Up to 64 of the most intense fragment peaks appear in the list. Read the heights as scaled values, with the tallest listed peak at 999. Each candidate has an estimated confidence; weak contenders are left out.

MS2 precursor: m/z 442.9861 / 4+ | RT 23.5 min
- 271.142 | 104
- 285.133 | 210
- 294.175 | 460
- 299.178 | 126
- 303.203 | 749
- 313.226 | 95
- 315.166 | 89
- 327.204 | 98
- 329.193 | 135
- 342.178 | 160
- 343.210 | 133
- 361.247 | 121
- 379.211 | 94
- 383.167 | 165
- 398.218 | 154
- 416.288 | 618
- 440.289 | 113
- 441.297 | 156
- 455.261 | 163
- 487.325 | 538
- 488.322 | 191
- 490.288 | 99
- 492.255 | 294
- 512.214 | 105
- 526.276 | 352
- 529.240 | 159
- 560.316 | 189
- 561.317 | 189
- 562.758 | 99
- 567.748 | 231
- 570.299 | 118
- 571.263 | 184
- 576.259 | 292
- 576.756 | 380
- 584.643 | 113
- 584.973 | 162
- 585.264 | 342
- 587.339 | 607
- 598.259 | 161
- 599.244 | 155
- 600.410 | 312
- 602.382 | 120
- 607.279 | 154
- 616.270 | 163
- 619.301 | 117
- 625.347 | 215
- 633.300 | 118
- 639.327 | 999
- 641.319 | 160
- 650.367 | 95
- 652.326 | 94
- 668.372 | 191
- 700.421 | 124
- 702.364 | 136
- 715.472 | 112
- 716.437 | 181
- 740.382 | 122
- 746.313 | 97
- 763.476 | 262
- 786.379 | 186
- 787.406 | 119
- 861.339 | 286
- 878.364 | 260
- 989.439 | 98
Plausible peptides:
1. QRDESFDKYIALGVK [99%]
Modifications: none
Error: -0.1 ppm
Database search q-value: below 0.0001
From protein: Restriction/modification enzyme (MXAN_1808, Q1DBB9)
Position in protein: 1217-1231
Species: Myxococcus xanthus
Residues the ladder does not order: Q1-E4, F6-D7, G13-K15
Assigned peaks: y3 = 303.203; y4 = 416.288; y5 = 487.325; b9-NH3^2 = 576.756; b9^2 = 585.264; y6 = 600.410; b9-H2O^2 = 576.259; b7-NH3 = 861.339; y7 = 763.476; b7 = 878.364; b3-NH3 = 383.167; b5 = 616.270; b5-H2O = 598.259; b4 = 529.240; b5-NH3 = 599.244; b10-NH3^2 = 633.300; b4-NH3 = 512.214; b8-NH3 = 989.439; b6-NH3 = 746.313

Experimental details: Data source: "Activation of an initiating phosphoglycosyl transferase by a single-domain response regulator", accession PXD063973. Source species: Myxococcus xanthus DK 1622. Peptides were produced with trypsin as the protease. Instrument: Orbitrap Exploris 480; fragmentation: HCD.